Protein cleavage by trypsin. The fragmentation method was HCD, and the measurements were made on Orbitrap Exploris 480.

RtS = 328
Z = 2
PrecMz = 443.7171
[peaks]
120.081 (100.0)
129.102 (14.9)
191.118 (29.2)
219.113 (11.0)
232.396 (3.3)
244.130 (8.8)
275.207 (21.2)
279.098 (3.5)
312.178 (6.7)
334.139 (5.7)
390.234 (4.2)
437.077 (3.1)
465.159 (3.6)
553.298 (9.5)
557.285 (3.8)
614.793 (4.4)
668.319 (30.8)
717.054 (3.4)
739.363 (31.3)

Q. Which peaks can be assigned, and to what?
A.
y2	275.207
y3	390.234
y4	553.298
y5	668.319
y6	739.363
b2	219.113
b3	334.139
y1-H2O	129.102
a2	191.118
int DK	244.130
int DY	279.098
int ADYD	465.159
Imm-F	120.081

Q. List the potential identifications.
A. FADYDKK
Estimated probability: 0.99
Could also be: nothing close

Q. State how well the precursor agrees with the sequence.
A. Referenced to the computed m/z of 443.7189, the error is -4.0 ppm.